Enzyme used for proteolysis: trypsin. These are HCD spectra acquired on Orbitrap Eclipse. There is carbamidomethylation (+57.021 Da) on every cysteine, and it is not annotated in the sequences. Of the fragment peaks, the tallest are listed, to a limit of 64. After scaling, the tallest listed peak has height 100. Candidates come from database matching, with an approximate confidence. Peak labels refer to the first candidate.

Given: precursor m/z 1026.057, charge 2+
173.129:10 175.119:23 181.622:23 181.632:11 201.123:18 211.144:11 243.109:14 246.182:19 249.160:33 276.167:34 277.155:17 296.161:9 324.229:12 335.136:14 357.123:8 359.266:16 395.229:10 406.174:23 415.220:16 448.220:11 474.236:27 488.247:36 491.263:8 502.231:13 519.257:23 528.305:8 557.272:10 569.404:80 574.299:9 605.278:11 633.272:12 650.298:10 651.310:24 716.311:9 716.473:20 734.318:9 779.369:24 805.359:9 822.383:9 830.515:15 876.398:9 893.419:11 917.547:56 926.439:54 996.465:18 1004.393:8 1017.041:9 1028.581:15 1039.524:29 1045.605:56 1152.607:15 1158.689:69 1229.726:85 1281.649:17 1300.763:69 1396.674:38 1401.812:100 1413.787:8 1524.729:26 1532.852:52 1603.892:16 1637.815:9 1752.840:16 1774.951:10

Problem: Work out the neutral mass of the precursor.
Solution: It comes to 2050.099 Da, via (m/z − 1.00728) × 2.

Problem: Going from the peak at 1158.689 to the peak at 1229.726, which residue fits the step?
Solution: Delta = 71.037; match: alanine (A) (residue mass 71.037).

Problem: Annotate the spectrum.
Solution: y2 = 246.182, y3 = 359.266, y5 = 569.404, y6 = 716.473, y7 = 830.515, y8 = 917.547, y9 = 1045.605, y10 = 1158.689, y11 = 1229.726, y12 = 1300.763, y13 = 1401.812, y14 = 1532.852, y15 = 1603.892, y17 = 1774.951, b2 = 277.155, b4 = 448.220, b5 = 519.257, b6 = 650.298, b8 = 822.383, b9 = 893.419, y9-NH3 = 1028.581, b5-NH3 = 502.231, b6-NH3 = 633.272, b7-NH3 = 734.318, b8-NH3 = 805.359, b9-NH3 = 876.398, a2 = 249.160, a5 = 491.263, prec-H2O++ = 1017.041, internal PL = 211.144, internal GNA = 243.109, internal PLL = 324.229, internal YGN = 335.136, internal YGNA = 406.174

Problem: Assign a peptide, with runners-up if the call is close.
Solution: LYGNAMTAALQSNFPLLVK - 99%
Looks chimeric with: SLVDLQDELLFQYPDTR, 2+, precursor 1026.52. Ions: y1 = 175.119, b2 = 201.123, y2 = 276.167, b4 = 415.220, y4 = 488.247, b5 = 528.305, y5 = 651.310, y6 = 779.369, y7 = 926.439, y8 = 1039.524, y9 = 1152.607, y10 = 1281.649, y11 = 1396.674, y12 = 1524.729, y13 = 1637.815, y14 = 1752.840